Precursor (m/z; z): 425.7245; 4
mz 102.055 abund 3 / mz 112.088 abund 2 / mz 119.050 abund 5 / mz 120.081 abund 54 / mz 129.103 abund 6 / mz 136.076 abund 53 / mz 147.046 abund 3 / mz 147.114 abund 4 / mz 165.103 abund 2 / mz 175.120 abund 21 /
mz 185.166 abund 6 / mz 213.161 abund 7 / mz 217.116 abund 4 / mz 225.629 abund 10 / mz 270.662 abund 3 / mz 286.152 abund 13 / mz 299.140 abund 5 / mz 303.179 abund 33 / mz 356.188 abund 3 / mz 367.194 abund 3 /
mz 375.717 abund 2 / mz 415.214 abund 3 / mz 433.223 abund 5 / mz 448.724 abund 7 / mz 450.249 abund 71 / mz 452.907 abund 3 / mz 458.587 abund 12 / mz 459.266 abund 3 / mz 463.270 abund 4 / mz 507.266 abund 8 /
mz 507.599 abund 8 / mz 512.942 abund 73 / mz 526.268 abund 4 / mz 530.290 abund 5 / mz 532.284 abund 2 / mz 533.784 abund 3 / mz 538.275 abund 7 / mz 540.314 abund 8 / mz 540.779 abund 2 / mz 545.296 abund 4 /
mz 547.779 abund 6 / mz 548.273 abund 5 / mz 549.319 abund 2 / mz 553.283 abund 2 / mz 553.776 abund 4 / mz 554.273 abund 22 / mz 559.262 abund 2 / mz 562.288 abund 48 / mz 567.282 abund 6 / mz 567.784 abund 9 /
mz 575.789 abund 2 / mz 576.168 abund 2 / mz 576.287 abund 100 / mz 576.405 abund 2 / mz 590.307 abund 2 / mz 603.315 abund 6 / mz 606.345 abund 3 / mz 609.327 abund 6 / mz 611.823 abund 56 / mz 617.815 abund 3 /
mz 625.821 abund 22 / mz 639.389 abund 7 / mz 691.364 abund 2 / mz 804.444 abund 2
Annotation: 102.055: immonium E | 112.088: immonium R-17 | 120.081: immonium F | 136.076: immonium Y | 175.120: y1 | 217.116: y3-17^2 | 225.629: y3^2 | 286.152: y2-17 | 299.140: a2 | 303.179: y2 | 433.223: y3-17 | 448.724: b6^2 | 450.249: y3 | 458.587: y11^3 | 512.942: y12^3 | 545.296: y9^2 | 547.779: b8^2 | 549.319: y4 | 567.282: b9-18^2 | 576.287: b9^2 | 606.345: y5 | 609.327: y10^2 | 625.821: b10^2 | 804.444: y7
Potential peptides: {"YYRQERPTGVFQR": "99%"}
Modifications: none
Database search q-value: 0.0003
Measured neutral mass: 1698.869 Da
Order not fixed by the main ion series: E5-R6, P7-T8

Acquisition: Conditions of this sample: material: cells; genotype: wild type; treatment: electron donor: methanol; dose: 20 mM; medium: sulfate basal medium with cobalt and vitamin B12; time: mid-exponential phase. Proteolysis: trypsin. Spectra from Orbitrap Exploris 480, fragmentation method HCD.